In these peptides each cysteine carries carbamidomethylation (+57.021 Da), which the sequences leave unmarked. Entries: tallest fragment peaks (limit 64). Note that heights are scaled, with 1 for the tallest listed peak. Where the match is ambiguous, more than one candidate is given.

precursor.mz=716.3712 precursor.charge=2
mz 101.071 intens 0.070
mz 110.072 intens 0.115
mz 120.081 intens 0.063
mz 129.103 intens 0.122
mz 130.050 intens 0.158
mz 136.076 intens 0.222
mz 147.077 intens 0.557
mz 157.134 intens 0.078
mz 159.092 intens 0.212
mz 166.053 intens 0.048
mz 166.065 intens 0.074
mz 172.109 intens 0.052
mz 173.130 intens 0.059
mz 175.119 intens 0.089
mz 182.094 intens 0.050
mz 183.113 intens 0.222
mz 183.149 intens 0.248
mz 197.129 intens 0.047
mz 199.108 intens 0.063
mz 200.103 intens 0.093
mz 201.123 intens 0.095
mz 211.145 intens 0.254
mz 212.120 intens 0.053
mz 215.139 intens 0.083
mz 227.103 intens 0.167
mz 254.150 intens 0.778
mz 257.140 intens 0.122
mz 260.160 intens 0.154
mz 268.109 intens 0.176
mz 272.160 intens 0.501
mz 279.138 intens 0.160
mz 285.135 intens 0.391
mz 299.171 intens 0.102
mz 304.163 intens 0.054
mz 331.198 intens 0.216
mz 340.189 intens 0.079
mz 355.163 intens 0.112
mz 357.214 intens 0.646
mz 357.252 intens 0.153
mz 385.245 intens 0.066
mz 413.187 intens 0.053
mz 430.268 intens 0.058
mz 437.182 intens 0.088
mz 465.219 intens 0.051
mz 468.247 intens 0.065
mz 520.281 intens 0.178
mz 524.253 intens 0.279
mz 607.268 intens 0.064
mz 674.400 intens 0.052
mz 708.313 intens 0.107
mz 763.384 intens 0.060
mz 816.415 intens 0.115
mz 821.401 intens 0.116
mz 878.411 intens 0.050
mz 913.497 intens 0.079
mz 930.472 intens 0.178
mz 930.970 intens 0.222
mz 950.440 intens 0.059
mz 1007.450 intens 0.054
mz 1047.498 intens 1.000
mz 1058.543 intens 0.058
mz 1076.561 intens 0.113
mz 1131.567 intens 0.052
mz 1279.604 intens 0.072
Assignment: LSALPELTSSEER (prob. 99%)
PTMs: none
Formula: C60H102N16O24
Precursor error: +1.8 ppm
Matched intensity: 36%
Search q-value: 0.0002
From protein: Fe2OG dioxygenase domain-containing protein (Mp_5g06530, A0AAF6BFL5)
Organism: Marchantia polymorpha
Precursor neutral mass: 1430.728 Da
Residues the ladder does not order: L1-S2, S9-E11
Ion assignments:
mz 101.071 intens 0.070 "n/a"
mz 110.072 intens 0.115 "n/a"
mz 120.081 intens 0.063 "n/a"
mz 129.103 intens 0.122 "n/a"
mz 130.050 intens 0.158 "n/a"
mz 136.076 intens 0.222 "n/a"
mz 147.077 intens 0.557 "n/a"
mz 157.134 intens 0.078 "n/a"
mz 159.092 intens 0.212 "n/a"
mz 166.053 intens 0.048 "n/a"
mz 166.065 intens 0.074 "n/a"
mz 172.109 intens 0.052 "n/a"
mz 173.130 intens 0.059 "a2"
mz 175.119 intens 0.089 "y1"
mz 182.094 intens 0.050 "n/a"
mz 183.113 intens 0.222 "b2-18"
mz 183.149 intens 0.248 "n/a"
mz 197.129 intens 0.047 "n/a"
mz 199.108 intens 0.063 "n/a"
mz 200.103 intens 0.093 "n/a"
mz 201.123 intens 0.095 "b2"
mz 211.145 intens 0.254 "n/a"
mz 212.120 intens 0.053 "n/a"
mz 215.139 intens 0.083 "n/a"
mz 227.103 intens 0.167 "n/a"
mz 254.150 intens 0.778 "b3-18"
mz 257.140 intens 0.122 "n/a"
mz 260.160 intens 0.154 "n/a"
mz 268.109 intens 0.176 "n/a"
mz 272.160 intens 0.501 "b3"
mz 279.138 intens 0.160 "n/a"
mz 285.135 intens 0.391 "n/a"
mz 299.171 intens 0.102 "n/a"
mz 304.163 intens 0.054 "y2"
mz 331.198 intens 0.216 "n/a"
mz 340.189 intens 0.079 "int(LPE)"
mz 355.163 intens 0.112 "n/a"
mz 357.214 intens 0.646 "n/a"
mz 357.252 intens 0.153 "a4"
mz 385.245 intens 0.066 "b4"
mz 413.187 intens 0.053 "n/a"
mz 430.268 intens 0.058 "n/a"
mz 437.182 intens 0.088 "n/a"
mz 465.219 intens 0.051 "n/a"
mz 468.247 intens 0.065 "n/a"
mz 520.281 intens 0.178 "n/a"
mz 524.253 intens 0.279 "y9^2"
mz 607.268 intens 0.064 "y5"
mz 674.400 intens 0.052 "n/a"
mz 708.313 intens 0.107 "y6"
mz 763.384 intens 0.060 "n/a"
mz 816.415 intens 0.115 "n/a"
mz 821.401 intens 0.116 "y7"
mz 878.411 intens 0.050 "n/a"
mz 913.497 intens 0.079 "n/a"
mz 930.472 intens 0.178 "n/a"
mz 930.970 intens 0.222 "n/a"
mz 950.440 intens 0.059 "y8"
mz 1007.450 intens 0.054 "n/a"
mz 1047.498 intens 1.000 "y9"
mz 1058.543 intens 0.058 "n/a"
mz 1076.561 intens 0.113 "n/a"
mz 1131.567 intens 0.052 "n/a"
mz 1279.604 intens 0.072 "n/a"

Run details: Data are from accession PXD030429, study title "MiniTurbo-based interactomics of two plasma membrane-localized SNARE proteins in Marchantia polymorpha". The sample was sourced from Marchantia polymorpha. Cleaved with trypsin. Fragmentation: HCD; instrument: Q Exactive.